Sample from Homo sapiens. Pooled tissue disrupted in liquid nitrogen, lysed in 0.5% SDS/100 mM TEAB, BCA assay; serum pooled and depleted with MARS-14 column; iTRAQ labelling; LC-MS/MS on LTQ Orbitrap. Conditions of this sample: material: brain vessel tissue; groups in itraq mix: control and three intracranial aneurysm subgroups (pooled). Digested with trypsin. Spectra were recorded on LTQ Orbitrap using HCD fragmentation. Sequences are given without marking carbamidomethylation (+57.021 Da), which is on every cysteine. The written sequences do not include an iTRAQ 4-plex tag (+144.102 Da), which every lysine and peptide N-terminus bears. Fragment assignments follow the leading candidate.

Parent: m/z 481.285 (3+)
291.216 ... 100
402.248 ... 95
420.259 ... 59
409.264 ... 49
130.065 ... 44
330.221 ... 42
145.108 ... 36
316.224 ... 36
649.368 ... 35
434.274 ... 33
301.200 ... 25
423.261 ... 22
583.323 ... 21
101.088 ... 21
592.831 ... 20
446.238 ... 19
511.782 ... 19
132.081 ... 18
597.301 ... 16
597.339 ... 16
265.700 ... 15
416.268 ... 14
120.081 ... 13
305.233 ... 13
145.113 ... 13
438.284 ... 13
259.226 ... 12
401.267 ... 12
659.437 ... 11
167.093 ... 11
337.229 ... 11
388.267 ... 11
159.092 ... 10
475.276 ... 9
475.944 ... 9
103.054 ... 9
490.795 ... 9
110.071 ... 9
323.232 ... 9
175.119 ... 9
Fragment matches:
291.216: y1
434.274: y2
597.339: y3
592.831: y6^2
265.700: b2^2
659.437: b3
330.221: b3^2
423.261: b4^2
416.268: y2-H2O
159.092: immonium W
Plausible peptides:
1. IKEWYE(+14.02)K: 85%
Mods: methylation on E6
Explained intensity: 30%
Bond coverage: 6 of 6
Precursor neutral mass: 1440.833 Da
Residues whose order the peaks leave open: none